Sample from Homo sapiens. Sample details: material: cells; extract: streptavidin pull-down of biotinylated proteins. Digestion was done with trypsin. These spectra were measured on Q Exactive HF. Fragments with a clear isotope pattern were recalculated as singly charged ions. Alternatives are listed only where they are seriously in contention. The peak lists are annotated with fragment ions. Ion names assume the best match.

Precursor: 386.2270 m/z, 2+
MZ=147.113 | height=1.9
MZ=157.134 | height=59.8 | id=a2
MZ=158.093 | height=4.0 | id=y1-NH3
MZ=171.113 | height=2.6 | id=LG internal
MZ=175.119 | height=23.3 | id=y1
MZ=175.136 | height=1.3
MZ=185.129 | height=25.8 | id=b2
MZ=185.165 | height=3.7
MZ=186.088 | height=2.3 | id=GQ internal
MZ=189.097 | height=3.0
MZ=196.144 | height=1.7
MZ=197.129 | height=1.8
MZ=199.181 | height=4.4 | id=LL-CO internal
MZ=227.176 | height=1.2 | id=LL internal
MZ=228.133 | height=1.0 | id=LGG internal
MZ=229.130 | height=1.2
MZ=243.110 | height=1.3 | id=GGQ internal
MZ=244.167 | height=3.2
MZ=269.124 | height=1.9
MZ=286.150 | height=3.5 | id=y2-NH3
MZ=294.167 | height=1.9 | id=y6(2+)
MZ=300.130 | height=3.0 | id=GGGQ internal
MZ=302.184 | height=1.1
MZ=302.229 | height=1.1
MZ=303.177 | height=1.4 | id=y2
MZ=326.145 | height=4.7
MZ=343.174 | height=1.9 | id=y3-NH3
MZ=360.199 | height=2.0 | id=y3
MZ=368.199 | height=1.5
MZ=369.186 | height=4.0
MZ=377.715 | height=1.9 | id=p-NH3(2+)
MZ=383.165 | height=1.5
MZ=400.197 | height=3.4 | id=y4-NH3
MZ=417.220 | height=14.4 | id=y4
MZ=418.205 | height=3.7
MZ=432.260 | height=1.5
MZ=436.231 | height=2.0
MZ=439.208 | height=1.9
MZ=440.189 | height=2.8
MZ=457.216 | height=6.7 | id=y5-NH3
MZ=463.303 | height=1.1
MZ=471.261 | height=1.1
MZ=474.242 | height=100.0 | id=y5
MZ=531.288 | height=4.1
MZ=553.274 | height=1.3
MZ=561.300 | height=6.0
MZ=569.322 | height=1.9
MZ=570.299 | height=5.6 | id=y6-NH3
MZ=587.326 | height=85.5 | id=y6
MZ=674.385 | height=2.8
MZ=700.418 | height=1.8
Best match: ALLGGGQR
Estimated confidence: almost certain, 99%
Formula: C32H58N12O10
Precursor mass error: -0.6 ppm
Cleavages seen: 6 of 7
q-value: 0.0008
Source protein: Propionyl-CoA carboxylase beta chain, mitochondrial (PCCB, P05166)
Taxon: Homo sapiens
Neutral mass: 770.439 Da
Residues the ladder does not order: A1-L2